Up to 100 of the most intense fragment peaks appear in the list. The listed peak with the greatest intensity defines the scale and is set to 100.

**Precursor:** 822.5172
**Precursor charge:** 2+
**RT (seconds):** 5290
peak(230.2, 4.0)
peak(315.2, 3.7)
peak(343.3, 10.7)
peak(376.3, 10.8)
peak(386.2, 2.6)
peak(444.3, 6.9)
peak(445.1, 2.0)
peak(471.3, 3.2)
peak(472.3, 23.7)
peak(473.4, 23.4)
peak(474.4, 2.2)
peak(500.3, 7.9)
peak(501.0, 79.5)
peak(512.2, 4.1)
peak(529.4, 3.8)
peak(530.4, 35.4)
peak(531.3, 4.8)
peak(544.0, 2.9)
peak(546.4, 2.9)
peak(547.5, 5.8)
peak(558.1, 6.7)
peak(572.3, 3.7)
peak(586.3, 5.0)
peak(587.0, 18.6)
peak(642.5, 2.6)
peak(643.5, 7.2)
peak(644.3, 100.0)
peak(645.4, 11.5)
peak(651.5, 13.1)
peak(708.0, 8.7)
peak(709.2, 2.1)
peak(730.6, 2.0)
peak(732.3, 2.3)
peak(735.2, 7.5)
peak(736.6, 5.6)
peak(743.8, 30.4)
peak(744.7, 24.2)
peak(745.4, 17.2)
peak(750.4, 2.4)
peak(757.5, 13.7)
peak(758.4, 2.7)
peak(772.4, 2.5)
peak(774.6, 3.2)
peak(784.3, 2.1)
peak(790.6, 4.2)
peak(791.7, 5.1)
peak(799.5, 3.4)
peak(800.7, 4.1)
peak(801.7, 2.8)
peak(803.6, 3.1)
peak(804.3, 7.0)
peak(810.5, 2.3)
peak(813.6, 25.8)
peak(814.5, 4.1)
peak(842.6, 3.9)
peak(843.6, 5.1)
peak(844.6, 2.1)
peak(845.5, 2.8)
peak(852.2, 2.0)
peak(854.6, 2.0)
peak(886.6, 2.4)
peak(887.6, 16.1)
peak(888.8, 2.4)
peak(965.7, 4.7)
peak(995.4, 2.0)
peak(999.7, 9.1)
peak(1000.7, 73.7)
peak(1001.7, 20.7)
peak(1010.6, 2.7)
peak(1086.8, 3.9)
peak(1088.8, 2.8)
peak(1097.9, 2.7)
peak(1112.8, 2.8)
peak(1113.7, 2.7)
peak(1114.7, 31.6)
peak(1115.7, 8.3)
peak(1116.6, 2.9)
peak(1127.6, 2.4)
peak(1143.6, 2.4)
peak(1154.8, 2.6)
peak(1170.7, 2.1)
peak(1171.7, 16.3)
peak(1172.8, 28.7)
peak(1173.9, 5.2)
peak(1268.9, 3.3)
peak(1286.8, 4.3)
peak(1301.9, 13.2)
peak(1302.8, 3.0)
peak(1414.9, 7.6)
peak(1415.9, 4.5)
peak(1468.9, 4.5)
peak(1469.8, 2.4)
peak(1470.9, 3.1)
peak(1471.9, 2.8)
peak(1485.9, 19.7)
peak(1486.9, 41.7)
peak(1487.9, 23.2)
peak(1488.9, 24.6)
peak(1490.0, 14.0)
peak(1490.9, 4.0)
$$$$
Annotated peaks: y1 +K[TMT6plex] at 376.3 | y2 +P at 473.4 | y3 +G at 530.4 | y4 +K[TMT6plex] at 887.6 | y5 +L at 1000.7 | y5++ at 501.0 | y7 +GD at 1172.8 | y7++ at 587.0 | y8 +E at 1301.9 | y8++ at 651.5 | b1 +[TMT6plex]-L at 343.3 | b2 +E at 472.3 | b3 +G at 529.4 | b4 +D at 644.3 | b5 +L at 757.5 | b6 +K[TMT6plex] at 1114.7 | b7 +G at 1171.7 | b8 +P at 1268.9 | a1 at 315.2 | prec-H2O++ at 813.6 | y2 13C at 474.4 | y3 13C at 531.3 | b4 13C at 645.4 | b5 13C at 758.4 | y4 13C at 888.8 | y5 13C at 1001.7 | y7 13C at 1173.9 | y8 13C at 1302.8
Candidate: [TMT6plex]-LEGDLK[TMT6plex]GPK[TMT6plex]
ID confidence: 0.50
Competing matches: [TMT6plex]-IEGDLK[TMT6plex]GPK[TMT6plex] - 0.50
Mass alone cannot separate the I and L versions.

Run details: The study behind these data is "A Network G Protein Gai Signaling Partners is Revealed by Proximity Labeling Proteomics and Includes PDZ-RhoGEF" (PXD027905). Sample species: Homo sapiens. Digestion of the proteins employed trypsin. Mass spectrometer: Orbitrap Fusion. Fragmentation method: CID. Low-resolution MS/MS; allow 0.5 m/z on fragment masses.